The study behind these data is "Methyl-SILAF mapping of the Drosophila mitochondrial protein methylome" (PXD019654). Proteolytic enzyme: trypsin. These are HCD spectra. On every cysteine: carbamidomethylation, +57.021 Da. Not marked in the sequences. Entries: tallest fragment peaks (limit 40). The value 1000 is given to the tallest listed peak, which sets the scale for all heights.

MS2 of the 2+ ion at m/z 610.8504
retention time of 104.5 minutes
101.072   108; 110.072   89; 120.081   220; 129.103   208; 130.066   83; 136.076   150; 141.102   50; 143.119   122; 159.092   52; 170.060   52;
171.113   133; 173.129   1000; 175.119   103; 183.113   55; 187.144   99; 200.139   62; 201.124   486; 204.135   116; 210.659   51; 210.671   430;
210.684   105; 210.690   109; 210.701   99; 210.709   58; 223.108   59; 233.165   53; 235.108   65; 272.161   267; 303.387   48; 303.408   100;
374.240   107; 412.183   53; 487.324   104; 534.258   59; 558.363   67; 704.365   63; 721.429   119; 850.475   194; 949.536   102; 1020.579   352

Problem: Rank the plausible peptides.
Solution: TVAVEYALGIGK (99%)

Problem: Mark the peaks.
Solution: y1-H2O = 129.103; immonium Y = 136.076; internal VA-CO = 143.119; internal VA = 171.113; a2 = 173.129; b2-H2O = 183.113; b2 = 201.124; y2 = 204.135; internal YA = 235.108; b3 = 272.161; y4 = 374.240; y5 = 487.324; y6 = 558.363; y7 = 721.429; y8 = 850.475; y9 = 949.536; y10 = 1020.579

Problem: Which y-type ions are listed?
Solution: y2, y4, y5, y6, y7, y8, y9 and y10.

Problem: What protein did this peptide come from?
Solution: NADH dehydrogenase [ubiquinone] 1 beta subcomplex subunit 3 (ND-B12, Q9W2E8), residues 79 to 90.

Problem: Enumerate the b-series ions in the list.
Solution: b2 and b3.